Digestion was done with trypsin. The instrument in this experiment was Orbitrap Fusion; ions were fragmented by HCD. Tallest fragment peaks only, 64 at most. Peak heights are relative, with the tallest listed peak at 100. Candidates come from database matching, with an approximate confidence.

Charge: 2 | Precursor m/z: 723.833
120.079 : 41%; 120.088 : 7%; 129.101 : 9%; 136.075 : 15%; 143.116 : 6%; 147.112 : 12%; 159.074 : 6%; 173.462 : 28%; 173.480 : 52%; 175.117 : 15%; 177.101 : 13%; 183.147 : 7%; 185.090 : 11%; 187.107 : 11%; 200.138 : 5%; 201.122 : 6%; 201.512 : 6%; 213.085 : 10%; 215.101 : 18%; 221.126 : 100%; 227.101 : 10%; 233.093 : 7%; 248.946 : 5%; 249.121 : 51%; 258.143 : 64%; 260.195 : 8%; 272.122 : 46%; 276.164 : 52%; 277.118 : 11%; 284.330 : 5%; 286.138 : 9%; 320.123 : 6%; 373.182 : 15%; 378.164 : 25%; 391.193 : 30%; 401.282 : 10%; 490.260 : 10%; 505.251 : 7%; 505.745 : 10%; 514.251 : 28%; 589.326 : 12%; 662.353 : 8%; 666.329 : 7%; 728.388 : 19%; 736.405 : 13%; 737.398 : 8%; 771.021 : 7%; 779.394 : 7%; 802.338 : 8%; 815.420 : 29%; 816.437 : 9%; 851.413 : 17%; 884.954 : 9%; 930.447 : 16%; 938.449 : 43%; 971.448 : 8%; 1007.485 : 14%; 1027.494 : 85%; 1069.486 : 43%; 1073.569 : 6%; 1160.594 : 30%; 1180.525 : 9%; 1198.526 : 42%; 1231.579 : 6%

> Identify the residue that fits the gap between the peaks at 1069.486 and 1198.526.
Gap 129.040: glutamate (E), residue mass 129.043.

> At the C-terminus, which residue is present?
Arginine, symbol R.

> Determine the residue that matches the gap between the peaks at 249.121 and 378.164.
Observed 129.043, residue mass 129.043, matched to glutamate (E).

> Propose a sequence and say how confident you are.
TFEMSDFVVDTR
Est. probability: 99%

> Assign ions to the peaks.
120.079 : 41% imm(F); 120.088 : 7% unassigned; 129.101 : 9% unassigned; 136.075 : 15% unassigned; 143.116 : 6% unassigned; 147.112 : 12% unassigned; 159.074 : 6% unassigned; 173.462 : 28% unassigned; 173.480 : 52% unassigned; 175.117 : 15% y1+; 177.101 : 13% unassigned; 183.147 : 7% unassigned; 185.090 : 11% unassigned; 187.107 : 11% int. VD-CO; 200.138 : 5% unassigned; 201.122 : 6% unassigned; 201.512 : 6% unassigned; 213.085 : 10% unassigned; 215.101 : 18% int. VD; 221.126 : 100% a2+; 227.101 : 10% unassigned; 233.093 : 7% unassigned; 248.946 : 5% unassigned; 249.121 : 51% b2+; 258.143 : 64% unassigned; 260.195 : 8% unassigned; 272.122 : 46% unassigned; 276.164 : 52% y2+; 277.118 : 11% int. FE; 284.330 : 5% unassigned; 286.138 : 9% unassigned; 320.123 : 6% unassigned; 373.182 : 15% y3-H2O+; 378.164 : 25% b3+; 391.193 : 30% y3+; 401.282 : 10% unassigned; 490.260 : 10% y4+; 505.251 : 7% unassigned; 505.745 : 10% unassigned; 514.251 : 28% unassigned; 589.326 : 12% y5+; 662.353 : 8% unassigned; 666.329 : 7% unassigned; 728.388 : 19% unassigned; 736.405 : 13% unassigned; 737.398 : 8% unassigned; 771.021 : 7% unassigned; 779.394 : 7% unassigned; 802.338 : 8% unassigned; 815.420 : 29% unassigned; 816.437 : 9% unassigned; 851.413 : 17% y7+; 884.954 : 9% unassigned; 930.447 : 16% unassigned; 938.449 : 43% y8+; 971.448 : 8% unassigned; 1007.485 : 14% unassigned; 1027.494 : 85% unassigned; 1069.486 : 43% y9+; 1073.569 : 6% unassigned; 1160.594 : 30% unassigned; 1180.525 : 9% y10-H2O+; 1198.526 : 42% y10+; 1231.579 : 6% unassigned

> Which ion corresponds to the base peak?
What appears at m/z 221.126 is a2+, namely the first 2 residues (TF), charge 1+, minus CO.

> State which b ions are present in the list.
b2 and b3.

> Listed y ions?
y1, y2, y3, y4, y5, y7, y8, y9 and y10.

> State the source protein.
Filamin-B (H4Q32_023159, A0ABQ8M7X5), residues 1962 to 1973.